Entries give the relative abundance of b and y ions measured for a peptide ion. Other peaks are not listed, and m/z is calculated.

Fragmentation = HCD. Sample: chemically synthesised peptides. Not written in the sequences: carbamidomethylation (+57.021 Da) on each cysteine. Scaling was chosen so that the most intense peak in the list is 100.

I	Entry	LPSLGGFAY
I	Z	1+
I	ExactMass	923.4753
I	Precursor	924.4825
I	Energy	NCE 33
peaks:
* 182.081:6 y1
* 211.144:31 b2
* 253.118:20 y2
* 298.176:100 b3
* 411.260:21 b4
* 468.282:21 b5
* 514.230:6 y5
* 525.303:27 b6
* 627.314:18 y6
* 672.372:41 b7
* 714.346:5 y7
* 743.409:36 b8
* 811.398:79 y8

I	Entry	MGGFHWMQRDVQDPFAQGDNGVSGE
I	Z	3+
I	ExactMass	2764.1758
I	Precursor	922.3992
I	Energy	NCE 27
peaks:
* 148.060:47 y1
* 205.082:35 y2
* 292.114:67 y3
* 391.182:4 y4
* 448.204:4 y5
* 530.218:16 b5
* 562.247:3 y6
* 623.766:11 b10++
* 673.300:9 b11++
* 716.297:11 b6
* 734.295:15 y8
* 737.329:31 b12++
* 794.843:100 b13++
* 843.369:19 b14++
* 862.354:17 y9
* 916.903:59 b15++
* 933.391:11 y10
* 952.422:80 b16++
* 1016.451:78 b17++
* 1044.962:11 b18++
* 1102.475:25 b19++
* 1159.497:15 b20++
* 1177.512:10 y12
* 1188.008:63 b21++
* 1237.542:64 b22++
* 1281.058:4 b23++
* 1473.651:3 b12
* 1588.678:13 b13

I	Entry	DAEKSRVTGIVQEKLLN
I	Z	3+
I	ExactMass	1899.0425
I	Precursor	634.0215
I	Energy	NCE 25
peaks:
* 133.061:100 y1
* 187.071:31 b2
* 246.145:35 y2
* 316.114:19 b3
* 359.229:10 y3
* 393.709:13 b7++
* 422.250:19 y7++
* 444.233:15 b8++
* 472.743:17 b9++
* 529.285:56 b10++
* 578.820:99 b11++
* 616.366:28 y5
* 642.849:46 b12++
* 707.370:53 b13++
* 728.928:41 y13++
* 744.425:49 y6
* 771.418:62 b14++
* 792.975:44 y14++
* 827.960:81 b15++
* 843.493:25 y7
* 857.497:27 y15++
* 884.502:54 b16++
* 1057.564:13 b10
* 1156.632:9 b11

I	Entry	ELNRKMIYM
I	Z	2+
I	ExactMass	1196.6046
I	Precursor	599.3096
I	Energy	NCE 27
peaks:
* 150.058:12 y1
* 243.134:4 b2
* 313.122:100 y2
* 386.710:10 b6++
* 426.206:3 y3
* 443.252:26 b7++
* 478.246:7 y7++
* 513.278:5 b4
* 524.784:48 b8++
* 534.788:17 y8++
* 641.373:18 b5
* 685.341:3 y5
* 772.413:34 b6
* 885.497:96 b7
* 955.485:14 y7
* 1048.561:12 b8